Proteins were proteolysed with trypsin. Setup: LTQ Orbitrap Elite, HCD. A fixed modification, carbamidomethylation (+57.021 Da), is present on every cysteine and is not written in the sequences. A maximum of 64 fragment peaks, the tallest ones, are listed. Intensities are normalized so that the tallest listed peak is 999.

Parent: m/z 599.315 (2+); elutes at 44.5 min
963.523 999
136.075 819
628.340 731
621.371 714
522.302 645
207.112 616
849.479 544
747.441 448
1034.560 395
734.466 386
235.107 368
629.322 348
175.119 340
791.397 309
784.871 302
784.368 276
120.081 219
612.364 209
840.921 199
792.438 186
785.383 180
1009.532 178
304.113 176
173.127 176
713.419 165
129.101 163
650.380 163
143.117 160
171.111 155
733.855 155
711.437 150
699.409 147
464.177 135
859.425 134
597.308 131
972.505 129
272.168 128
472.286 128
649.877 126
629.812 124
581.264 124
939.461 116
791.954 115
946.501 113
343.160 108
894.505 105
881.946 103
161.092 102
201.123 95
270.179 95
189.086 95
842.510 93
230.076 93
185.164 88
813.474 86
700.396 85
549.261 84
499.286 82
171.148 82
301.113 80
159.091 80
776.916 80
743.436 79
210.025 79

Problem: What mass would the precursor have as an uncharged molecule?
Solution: 1196.615 Da, which is the difference m/z − 1.00728 multiplied by 2.

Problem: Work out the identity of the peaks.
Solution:
| m/z | ion |
|---|---|
| 963.523 | y8 |
| 136.075 | Y immonium |
| 621.371 | y5 |
| 522.302 | y4 |
| 207.112 | a2 |
| 849.479 | y7 |
| 1034.560 | y9 |
| 235.107 | b2 |
| 175.119 | y1 |
| 120.081 | F immonium |
| 464.177 | b4 |
| 946.501 | y8-17 |
| 343.160 | internal NDL |
| 230.076 | internal ND |
| 301.113 | internal AND |

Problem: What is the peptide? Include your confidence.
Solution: YANDLVSFIR, 0.99